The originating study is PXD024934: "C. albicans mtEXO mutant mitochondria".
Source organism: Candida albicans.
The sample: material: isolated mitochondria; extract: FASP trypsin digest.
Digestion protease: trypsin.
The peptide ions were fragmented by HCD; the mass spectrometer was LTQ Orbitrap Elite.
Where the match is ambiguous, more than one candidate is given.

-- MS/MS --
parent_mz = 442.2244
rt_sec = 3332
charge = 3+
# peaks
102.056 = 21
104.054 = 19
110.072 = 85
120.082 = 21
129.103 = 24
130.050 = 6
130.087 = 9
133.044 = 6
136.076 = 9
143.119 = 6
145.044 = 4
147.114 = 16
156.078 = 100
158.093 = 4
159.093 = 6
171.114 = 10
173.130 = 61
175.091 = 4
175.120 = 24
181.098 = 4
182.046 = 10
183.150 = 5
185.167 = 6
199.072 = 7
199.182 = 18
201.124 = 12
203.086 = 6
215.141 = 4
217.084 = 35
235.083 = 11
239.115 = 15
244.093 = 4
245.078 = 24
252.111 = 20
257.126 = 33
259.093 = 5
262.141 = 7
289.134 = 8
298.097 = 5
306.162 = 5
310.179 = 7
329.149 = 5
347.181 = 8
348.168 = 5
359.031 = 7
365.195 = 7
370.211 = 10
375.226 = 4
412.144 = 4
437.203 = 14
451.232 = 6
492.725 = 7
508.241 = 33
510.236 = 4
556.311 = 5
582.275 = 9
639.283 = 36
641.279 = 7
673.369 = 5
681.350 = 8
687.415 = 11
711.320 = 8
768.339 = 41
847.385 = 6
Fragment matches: {"y1 +H": 156.08, "y2 +T": 257.13, "y3 +L": 370.21, "y5 +SV": 556.31, "y7 +C[+57.0215]M": 847.39, "y8^2+ +H": 492.73, "y2-H2O": 239.12, "a2": 199.18, "int. LNH": 365.20, "int. NHC[+57.0215]": 412.14, "imm. M": 104.05, "imm. H": 110.07, "imm. C(cam)": 133.04}
Interpretation: ILNHC[+57.0215]MSVLTH
Match probability: 99%
Modified residues: carbamidomethylation on C5; Monoisotopic mass: 1323.6428 Da; Bonds covered: 6 of 10; Protein: Nuc2p (NUC2, Q5AH07); Protein positions: 195-205; Species: Candida albicans; Cleavage: one end was not made by the enzyme